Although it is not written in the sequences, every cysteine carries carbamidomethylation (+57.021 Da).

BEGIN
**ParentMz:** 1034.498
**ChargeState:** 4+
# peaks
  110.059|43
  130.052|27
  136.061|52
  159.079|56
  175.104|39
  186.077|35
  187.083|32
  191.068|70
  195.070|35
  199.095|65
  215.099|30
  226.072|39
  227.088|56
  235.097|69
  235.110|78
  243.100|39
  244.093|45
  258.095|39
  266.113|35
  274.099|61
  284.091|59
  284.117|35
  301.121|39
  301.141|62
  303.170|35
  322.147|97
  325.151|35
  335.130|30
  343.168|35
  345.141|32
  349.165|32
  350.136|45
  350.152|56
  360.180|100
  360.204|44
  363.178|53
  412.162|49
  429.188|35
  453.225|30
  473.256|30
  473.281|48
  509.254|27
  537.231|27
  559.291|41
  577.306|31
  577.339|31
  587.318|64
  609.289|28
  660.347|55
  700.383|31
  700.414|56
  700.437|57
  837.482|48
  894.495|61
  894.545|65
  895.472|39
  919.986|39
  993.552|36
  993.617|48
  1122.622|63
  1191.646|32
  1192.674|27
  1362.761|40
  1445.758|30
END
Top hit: YWNQYPHQT[Phospho]LTASGEAVGLPEGQM[Oxidation]GNSEVGHLNIGAGR
Posterior probability: 0.30
Runners-up: YWNQYPHQTLT[Phospho]ASGEAVGLPEGQM[Oxidation]GNSEVGHLNIGAGR, 0.10; YWNQY[Phospho]PHQTLTASGEAVGLPEGQM[Oxidation]GNSEVGHLNIGAGR, 0.10; YWNQYPHQTLTAS[Phospho]GEAVGLPEGQM[Oxidation]GNSEVGHLNIGAGR, 0.10; other, 0.40
The site of the modification is ambiguous.
Observed mass: 4133.963 Da
Peak labels for the first candidate: 343.17 (y4-NH3) | 350.15 (b2) | 360.20 (y4) | 473.28 (y5) | 587.32 (y6) | 700.41 (y7) | 837.48 (y8) | 894.50 (y9) | 993.55 (y10) | 1122.62 (y11) | 1191.65 (y12-H2O)

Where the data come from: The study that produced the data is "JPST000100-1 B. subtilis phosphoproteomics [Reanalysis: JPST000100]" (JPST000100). Biological source: Bacillus subtilis. Recorded for this sample: extract: phosphopeptide enrichment. Proteolysis: trypsin. Spectra were acquired on TripleTOF 5600.